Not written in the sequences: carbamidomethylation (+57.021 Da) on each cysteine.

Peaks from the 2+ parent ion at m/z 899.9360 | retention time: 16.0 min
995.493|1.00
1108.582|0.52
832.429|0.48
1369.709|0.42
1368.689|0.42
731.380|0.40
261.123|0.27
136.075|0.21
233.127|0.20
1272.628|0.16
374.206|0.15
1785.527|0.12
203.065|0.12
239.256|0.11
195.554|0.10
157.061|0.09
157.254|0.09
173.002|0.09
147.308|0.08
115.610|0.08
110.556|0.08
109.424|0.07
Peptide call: DSIDPYIYTPFGTGPR, 90%
Formula: C83H119N19O26
Theoretical neutral mass: 1797.8574 Da
Matched intensity: 72%
Bonds covered: 6 of 15
Precursor neutral mass: 1797.857 Da
Order taken from the database: D1-S2, I3-D4, P5-Y6, P10-R16
Assignments: immonium Y at 136.075; b2 at 203.065; int(PY-CO) at 233.127; int(PY) at 261.123; int(PYI) at 374.206; y7 at 731.380; y8 at 832.429; y9 at 995.493; y10 at 1108.582; y12 at 1368.689

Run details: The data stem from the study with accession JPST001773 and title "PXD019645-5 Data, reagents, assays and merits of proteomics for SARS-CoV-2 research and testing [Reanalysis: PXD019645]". The proteins had been digested by trypsin. Spectra were acquired on Orbitrap Fusion Lumos.